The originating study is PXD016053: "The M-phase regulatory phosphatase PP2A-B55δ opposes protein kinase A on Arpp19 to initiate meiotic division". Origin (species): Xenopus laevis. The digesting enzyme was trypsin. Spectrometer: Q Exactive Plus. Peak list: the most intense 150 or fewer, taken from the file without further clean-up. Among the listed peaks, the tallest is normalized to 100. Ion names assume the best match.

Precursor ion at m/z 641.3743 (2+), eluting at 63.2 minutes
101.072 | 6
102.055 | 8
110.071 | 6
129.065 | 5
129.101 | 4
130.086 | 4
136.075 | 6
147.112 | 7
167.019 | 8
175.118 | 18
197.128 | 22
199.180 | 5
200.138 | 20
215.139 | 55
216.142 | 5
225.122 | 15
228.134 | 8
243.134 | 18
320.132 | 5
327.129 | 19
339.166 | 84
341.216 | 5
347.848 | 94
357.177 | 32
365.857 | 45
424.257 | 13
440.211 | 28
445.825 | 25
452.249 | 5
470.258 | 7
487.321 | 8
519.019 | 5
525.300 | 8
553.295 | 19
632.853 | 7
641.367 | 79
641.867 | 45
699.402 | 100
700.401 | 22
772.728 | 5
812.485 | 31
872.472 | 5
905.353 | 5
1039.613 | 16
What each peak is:
147.112	y1
487.321	y4
699.402	y6
812.485	y7
1039.613	y9
243.134	b2
357.177	b3
470.258	b4
129.101	y1-H2O
130.086	y1-NH3
225.122	b2-H2O
339.166	b3-H2O
452.249	b4-H2O
102.055	a1
215.139	a2
632.853	precursor-NH3++
200.138	int(IN-CO)
228.134	int(IN)
327.129	int(PDN)
341.216	int(INL)
440.211	int(LPDN)
553.295	int(PDNLL)
216.142	a2 isotope
700.401	y6 isotope
Top candidate: EINLLPDNLLK (99%)
Mods: none
Molecular formula: C58H100N14O18
Theoretical neutral mass: 1280.7340 Da
Intensity explained: 56%
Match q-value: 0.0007
Precursor neutral mass: 1280.734 Da